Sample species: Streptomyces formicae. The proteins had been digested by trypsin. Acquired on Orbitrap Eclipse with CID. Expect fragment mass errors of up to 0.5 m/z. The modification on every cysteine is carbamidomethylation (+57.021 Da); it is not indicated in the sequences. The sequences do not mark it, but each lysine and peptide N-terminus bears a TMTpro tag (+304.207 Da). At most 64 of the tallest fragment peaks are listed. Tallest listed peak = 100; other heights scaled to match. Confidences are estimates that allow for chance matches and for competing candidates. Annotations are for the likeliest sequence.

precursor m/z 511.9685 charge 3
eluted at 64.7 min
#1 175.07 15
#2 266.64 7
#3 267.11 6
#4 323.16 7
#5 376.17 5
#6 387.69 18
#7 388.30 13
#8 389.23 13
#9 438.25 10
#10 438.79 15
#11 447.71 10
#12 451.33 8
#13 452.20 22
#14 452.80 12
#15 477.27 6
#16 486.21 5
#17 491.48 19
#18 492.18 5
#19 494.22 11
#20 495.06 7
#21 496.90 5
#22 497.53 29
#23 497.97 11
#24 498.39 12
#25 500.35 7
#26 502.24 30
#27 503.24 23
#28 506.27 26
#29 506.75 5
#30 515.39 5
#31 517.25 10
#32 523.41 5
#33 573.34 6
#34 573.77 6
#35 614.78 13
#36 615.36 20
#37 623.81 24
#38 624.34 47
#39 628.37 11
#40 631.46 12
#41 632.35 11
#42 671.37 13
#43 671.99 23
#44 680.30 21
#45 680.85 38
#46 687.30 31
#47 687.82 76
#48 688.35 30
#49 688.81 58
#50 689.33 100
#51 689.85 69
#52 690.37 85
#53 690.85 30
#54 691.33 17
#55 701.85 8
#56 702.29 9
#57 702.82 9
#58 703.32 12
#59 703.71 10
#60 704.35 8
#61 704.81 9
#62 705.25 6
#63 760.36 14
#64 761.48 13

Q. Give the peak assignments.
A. 175.07 y1 | 389.23 y3 | 502.24 y4 | 631.46 y5 | 760.36 y6 | 376.17 b1 | 266.64 b2^2 | 323.16 b3^2 | 387.69 b4^2 | 452.20 b5^2 | 573.34 b7^2 | 624.34 b8^2 | 680.85 b9^2 | 515.39 b2-17 | 628.37 b3-17 | 506.27 prec-18^3

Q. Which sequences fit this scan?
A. ARLEEELTLR 0.99

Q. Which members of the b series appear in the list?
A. b1, b2, b3, b4, b5, b7, b8 and b9.

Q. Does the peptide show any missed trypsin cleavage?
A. 1 missed, following R2.

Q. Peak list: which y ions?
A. y1, y3, y4, y5 and y6.